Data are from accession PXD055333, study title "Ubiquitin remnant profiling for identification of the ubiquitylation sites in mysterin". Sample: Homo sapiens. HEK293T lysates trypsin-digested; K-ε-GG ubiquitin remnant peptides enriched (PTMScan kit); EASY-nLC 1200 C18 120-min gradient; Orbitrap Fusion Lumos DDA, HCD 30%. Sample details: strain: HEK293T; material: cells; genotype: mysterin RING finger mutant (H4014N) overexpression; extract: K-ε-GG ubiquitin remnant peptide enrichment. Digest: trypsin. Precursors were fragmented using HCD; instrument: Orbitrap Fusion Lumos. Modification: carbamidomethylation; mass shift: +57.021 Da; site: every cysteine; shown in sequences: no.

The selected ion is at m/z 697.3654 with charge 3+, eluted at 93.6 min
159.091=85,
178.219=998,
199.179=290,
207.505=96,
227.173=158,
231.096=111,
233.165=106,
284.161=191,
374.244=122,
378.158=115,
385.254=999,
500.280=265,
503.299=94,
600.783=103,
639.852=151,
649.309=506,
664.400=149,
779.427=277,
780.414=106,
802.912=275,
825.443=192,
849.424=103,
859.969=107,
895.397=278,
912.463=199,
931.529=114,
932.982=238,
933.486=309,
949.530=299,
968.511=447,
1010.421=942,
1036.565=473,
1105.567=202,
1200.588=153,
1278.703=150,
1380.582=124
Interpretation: GTYTEFLK[+114.0429]SGIDFGSLLK (strong, 90%)
Mods: a diglycine remnant of ubiquitin on K8
Chemical formula: C96H148N22O30
Matched intensity: 19%
Bond coverage: 5 of 17
Protein match: ATP-binding cassette sub-family C member 4 (ABCC4, O15439)
Position in protein: 615-632
Observed mass: 2089.074 Da
Peak assignments:
159.091=85 ?,
178.219=998 ?,
199.179=290 ?,
207.505=96 ?,
227.173=158 ?,
231.096=111 ?,
233.165=106 ?,
284.161=191 ?,
374.244=122 ?,
378.158=115 ?,
385.254=999 ?,
500.280=265 ?,
503.299=94 ?,
600.783=103 ?,
639.852=151 y11^2,
649.309=506 ?,
664.400=149 y6,
779.427=277 y7,
780.414=106 ?,
802.912=275 ?,
825.443=192 y14-H2O^2,
849.424=103 ?,
859.969=107 ?,
895.397=278 ?,
912.463=199 ?,
931.529=114 y9-H2O,
932.982=238 ?,
933.486=309 ?,
949.530=299 y9,
968.511=447 ?,
1010.421=942 ?,
1036.565=473 y10,
1105.567=202 ?,
1200.588=153 ?,
1278.703=150 y11,
1380.582=124 ?